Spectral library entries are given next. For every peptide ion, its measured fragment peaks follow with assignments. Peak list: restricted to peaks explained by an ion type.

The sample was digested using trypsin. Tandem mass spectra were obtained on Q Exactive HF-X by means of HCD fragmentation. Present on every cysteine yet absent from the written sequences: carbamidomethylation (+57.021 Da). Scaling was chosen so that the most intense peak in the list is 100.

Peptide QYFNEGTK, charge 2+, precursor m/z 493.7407
101.073 9 a1
120.083 100 Imm-F
129.104 36 y1-H2O
130.088 20 y1-NH3
136.078 30 Imm-Y
147.115 32 y1
248.164 11 y2
262.122 9 FN internal
264.138 20 a2
274.122 16 b2-H2O
275.105 5 b2-NH3
305.187 33 y3
348.177 7 y6++
416.219 12 y4-H2O
421.195 5 b3-H2O
434.231 18 y4
484.734 99 precursor-H2O++
531.247 13 y5-NH3
535.239 6 b4-H2O
548.275 43 y5
664.281 8 b5-H2O
677.335 5 y6-H2O
678.320 9 y6-NH3
695.346 64 y6
721.303 10 b6-H2O
858.413 8 y7
Estimated probability: 99%